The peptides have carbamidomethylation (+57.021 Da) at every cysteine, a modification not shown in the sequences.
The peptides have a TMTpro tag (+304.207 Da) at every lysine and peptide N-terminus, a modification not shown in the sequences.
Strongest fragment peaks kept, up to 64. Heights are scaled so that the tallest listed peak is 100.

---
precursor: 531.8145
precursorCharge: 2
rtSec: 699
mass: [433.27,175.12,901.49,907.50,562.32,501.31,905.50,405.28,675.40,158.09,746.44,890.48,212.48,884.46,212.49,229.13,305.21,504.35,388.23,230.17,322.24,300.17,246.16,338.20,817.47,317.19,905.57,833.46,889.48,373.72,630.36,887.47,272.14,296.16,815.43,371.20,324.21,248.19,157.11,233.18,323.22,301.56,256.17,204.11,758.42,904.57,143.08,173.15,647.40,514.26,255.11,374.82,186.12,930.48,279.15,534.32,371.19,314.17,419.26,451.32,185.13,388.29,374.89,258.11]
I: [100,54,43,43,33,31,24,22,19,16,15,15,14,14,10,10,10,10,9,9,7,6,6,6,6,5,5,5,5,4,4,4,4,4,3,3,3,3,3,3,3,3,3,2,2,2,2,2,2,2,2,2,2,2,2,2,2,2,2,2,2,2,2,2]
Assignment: QEIAAAR (prob. 98%)
Modifications: only the fixed ones | Mass error: -0.9 ppm | Explained intensity: 57% | Cleavages seen: 6 of 6 | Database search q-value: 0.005 | Measured neutral mass: 1061.614 Da
Annotation:
175.12,y1
246.16,y2
317.19,y3
388.23,y4
501.31,y5
630.36,y6
433.27,b1
562.32,b2
675.40,b3
746.44,b4
817.47,b5
157.11,y1-H2O
158.09,y1-NH3
229.13,y2-NH3
300.17,y3-NH3
371.20,y4-NH3
405.28,a1
534.32,a2
647.40,a3
143.08,internal-AA
185.13,internal-IA
256.17,internal-IAA
296.16,internal-EIA-H2O
314.17,internal-EIA
305.21,cleaved tag

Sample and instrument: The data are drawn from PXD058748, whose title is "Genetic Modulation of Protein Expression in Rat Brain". Taxon: Rattus norvegicus. Conditions of this sample: material: whole brain. Protein digestion was performed with trypsin. Acquisition: HCD on Orbitrap Fusion.